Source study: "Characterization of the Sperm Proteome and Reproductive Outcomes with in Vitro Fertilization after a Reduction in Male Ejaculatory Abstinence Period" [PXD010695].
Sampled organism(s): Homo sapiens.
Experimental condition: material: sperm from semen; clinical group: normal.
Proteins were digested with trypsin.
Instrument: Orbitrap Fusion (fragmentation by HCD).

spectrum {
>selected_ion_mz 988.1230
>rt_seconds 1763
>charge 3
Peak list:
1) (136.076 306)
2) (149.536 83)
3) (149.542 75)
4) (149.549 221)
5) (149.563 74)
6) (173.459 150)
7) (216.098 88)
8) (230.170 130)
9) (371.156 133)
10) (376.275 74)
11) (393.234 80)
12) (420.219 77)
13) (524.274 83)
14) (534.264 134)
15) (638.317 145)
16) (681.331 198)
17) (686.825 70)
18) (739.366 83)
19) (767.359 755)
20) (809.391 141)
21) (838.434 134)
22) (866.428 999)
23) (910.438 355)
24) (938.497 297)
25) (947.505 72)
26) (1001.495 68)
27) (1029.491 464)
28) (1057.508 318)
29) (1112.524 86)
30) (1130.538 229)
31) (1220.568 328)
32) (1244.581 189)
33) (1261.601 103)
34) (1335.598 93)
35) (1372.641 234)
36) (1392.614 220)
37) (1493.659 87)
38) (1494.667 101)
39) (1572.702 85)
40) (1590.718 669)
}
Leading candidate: [+229.1629]-YMNEVYTNQPTGDYFTQFNTGSR [0.99]
PTMs: a TMT 6/10/11-plex tag on the N-terminus
Mass error: +1.0 ppm
Intensity explained: 85%
Bond coverage: 19 of 22
Protein match: RIB43A-like with coiled-coils protein 2 (RIBC2, Q9H4K1)
Protein's organism: Homo sapiens
Stretches of unproven order: T20-R23
Explained peaks: 866.428: b5+, 767.359: b4+, 1590.718: y14+, 1029.491: b6+, 910.438: y8+, 1220.568: y10+, 1057.508: y9+, 136.076: Y immonium, 1372.641: b9+, 1130.538: b7+, 1392.614: y12+, 681.331: y6+, 1244.581: b8+, 638.317: b3+, 809.391: y7+, 534.264: y5+, 838.434: a5+, 371.156: int. PTGD, 230.170: tag ion, 1494.667: y13+ M+1, 1335.598: y11+, 216.098: int. TN, 1493.659: y13+, 1112.524: b7-H2O+, 1572.702: y14-H2O+, 739.366: a4+, 524.274: b2+, 393.234: b1+, 420.219: y4+, 1001.495: a6+